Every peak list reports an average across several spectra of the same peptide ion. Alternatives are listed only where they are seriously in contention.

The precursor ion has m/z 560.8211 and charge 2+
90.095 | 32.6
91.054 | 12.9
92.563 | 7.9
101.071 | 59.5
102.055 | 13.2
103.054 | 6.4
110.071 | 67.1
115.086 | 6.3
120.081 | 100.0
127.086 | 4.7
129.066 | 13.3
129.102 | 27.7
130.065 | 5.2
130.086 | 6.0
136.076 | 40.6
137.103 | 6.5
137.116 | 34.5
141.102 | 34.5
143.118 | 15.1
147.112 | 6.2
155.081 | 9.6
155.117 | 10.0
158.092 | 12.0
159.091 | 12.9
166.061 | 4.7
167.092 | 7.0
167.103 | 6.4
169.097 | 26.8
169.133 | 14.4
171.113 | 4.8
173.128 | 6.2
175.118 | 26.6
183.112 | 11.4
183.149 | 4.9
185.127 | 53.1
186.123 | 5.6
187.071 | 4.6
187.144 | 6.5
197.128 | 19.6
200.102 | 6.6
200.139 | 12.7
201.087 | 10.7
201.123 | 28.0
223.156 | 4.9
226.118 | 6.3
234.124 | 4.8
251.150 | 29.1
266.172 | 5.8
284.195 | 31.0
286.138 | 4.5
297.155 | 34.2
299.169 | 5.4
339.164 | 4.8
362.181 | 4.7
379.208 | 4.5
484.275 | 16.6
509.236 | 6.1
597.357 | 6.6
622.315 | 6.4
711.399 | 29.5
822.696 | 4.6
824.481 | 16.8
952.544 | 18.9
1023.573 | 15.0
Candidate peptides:
#1 PAQINIAEVR[Label:13C(6)15N(4)] - 0.99
PTMs: a heavy SILAC label on R10; Theoretical neutral mass: 1119.6276 Da; Explained intensity: 34%; Bond coverage: 8 of 9; Protein match: Small ribosomal subunit protein uS3 (rpsC, P0A7V3); Residues the ladder does not order: A7-E8
Annotation: imm Q 101.07 | imm E 102.06 | a2+ 141.10 | b2+ 169.10 | y1+ 185.13 | y2+ 284.20 | b3+ 297.16 | int NIA 299.17 | y4+ 484.28 | y5+ 597.36 | y6+ 711.40 | y7+ 824.48 | y8+ 952.54 | y9+ 1023.57

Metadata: The material is from Escherichia coli. Fragmented by HCD.